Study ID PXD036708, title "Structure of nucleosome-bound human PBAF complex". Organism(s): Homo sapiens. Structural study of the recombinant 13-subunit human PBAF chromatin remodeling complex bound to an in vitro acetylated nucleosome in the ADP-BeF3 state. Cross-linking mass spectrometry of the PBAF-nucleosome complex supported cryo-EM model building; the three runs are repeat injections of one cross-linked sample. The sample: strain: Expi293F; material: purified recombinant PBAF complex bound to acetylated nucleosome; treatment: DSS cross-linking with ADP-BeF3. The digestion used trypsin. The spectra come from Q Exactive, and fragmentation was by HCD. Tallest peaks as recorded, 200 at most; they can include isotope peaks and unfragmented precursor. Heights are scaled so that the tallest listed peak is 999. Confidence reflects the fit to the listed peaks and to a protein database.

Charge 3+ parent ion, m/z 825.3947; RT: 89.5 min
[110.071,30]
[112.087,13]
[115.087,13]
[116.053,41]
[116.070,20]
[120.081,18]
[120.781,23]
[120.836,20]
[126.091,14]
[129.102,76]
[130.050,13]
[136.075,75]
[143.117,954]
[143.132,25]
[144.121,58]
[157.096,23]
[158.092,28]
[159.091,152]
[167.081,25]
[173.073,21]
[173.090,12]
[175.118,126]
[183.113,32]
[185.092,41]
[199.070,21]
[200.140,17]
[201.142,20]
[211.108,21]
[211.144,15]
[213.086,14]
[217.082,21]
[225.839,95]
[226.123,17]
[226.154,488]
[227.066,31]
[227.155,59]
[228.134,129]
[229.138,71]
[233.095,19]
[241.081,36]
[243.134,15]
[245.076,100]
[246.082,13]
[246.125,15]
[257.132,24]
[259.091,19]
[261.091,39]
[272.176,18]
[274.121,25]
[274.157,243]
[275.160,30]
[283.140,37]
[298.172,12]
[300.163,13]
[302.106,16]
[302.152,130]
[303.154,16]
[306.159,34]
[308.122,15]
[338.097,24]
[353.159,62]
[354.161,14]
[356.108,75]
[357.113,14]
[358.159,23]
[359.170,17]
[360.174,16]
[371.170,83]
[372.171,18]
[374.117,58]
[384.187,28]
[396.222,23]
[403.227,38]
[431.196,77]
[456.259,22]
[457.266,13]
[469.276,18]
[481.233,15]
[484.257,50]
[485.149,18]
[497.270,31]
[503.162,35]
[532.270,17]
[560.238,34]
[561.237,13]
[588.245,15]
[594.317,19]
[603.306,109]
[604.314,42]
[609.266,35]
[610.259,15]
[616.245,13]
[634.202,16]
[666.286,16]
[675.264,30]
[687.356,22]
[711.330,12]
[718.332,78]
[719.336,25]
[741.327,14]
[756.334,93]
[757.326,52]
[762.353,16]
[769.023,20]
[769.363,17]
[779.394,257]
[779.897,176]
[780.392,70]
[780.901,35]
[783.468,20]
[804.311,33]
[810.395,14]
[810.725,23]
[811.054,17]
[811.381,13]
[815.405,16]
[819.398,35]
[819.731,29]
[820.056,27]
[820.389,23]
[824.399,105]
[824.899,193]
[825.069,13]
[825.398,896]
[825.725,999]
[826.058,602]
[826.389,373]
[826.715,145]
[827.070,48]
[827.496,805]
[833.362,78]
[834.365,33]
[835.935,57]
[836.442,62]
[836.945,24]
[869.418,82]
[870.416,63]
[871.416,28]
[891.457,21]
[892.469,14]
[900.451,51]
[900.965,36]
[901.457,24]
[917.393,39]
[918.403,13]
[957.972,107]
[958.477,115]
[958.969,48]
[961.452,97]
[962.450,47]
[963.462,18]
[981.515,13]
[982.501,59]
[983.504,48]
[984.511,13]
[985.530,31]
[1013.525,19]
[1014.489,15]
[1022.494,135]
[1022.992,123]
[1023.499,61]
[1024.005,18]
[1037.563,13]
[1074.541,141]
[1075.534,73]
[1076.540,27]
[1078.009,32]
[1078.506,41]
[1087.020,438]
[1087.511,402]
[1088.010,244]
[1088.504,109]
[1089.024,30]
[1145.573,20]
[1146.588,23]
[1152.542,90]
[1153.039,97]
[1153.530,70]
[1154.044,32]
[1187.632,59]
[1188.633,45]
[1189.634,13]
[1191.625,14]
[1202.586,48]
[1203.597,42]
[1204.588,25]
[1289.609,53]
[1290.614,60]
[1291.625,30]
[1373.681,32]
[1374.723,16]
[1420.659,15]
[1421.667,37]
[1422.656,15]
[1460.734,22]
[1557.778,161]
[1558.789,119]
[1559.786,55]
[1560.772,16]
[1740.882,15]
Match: [Carbamidomethyl]-LMEEDELPSWIIKDDAEVER (prob. 0.75); alternatively LM[Carbamidomethyl]EEDELPSWIIKDDAEVER (prob. 0.05)
These differ only in where the modification sits.
Neutral mass: 2473.162 Da
Peak labels, assuming the first: 112.087 imm R-17, 143.117 a1, 144.121 a1 iso1, 157.096 internal-PS-28, 158.092 y1-17, 159.091 imm W, 167.081 internal-PS-18, 175.118 y1, 185.092 internal-PS, 211.144 internal-LP, 217.082 internal-ED-28, 227.066 internal-ED-18, 233.095 internal-ME-28, 241.081 internal-EE-18, 243.134 internal-EL, 245.076 internal-ED, 259.091 internal-EE, 261.091 internal-ME, 274.157 a2, 275.160 a2 iso1, 298.172 internal-LPS, 302.152 b2, 303.154 b2 iso1, 353.159 internal-PSW-18, 354.161 internal-PSW-18 iso1, 356.108 internal-EED-18, 357.113 internal-EED-18 iso1, 358.159 internal-DEL, 371.170 internal-PSW, 372.171 internal-PSW iso1, 374.117 internal-EED, 403.227 y3, 431.196 b3, 481.233 y8^2, 484.257 internal-LPSW, 503.162 internal-EEDE, 532.270 y4, 560.238 b4, 561.237 b4 iso1, 594.317 y10^2, 603.306 y5, 604.314 y5 iso1, 675.264 b5, 687.356 y11^2, 718.332 y6, 719.336 y6 iso1, 779.394 y13^2, 779.897 y13^2 iso1, 780.392 y13^2 iso2, 780.901 y13^2 iso3, 804.311 b6, 819.398 p-18^3, 819.731 p-18^3 iso1, 825.398 p^3, 825.725 p^3 iso1, 826.058 p^3 iso2, 826.389 p^3 iso3, 833.362 y7, 834.365 y7 iso1, 835.935 y14^2, 836.442 y14^2 iso1, 836.945 y14^2 iso2, 891.457 y15-18^2, 900.451 y15^2, 917.393 b7, 918.403 b7 iso1, 957.972 y16^2, 958.477 y16^2 iso1, 961.452 y8, 962.450 y8 iso1, 1022.494 y17^2, 1022.992 y17^2 iso1, 1023.499 y17^2 iso2, 1024.005 y17^2 iso3, 1074.541 y9, 1078.009 y18-18^2, 1078.506 y18-18^2 iso1, 1087.020 y18^2, 1152.542 y19^2, 1153.039 y19^2 iso1, 1153.530 y19^2 iso2, 1187.632 y10, 1188.633 y10 iso1, 1189.634 y10 iso2, 1373.681 y11, 1460.734 y12, 1557.778 y13, 1558.789 y13 iso1, 1559.786 y13 iso2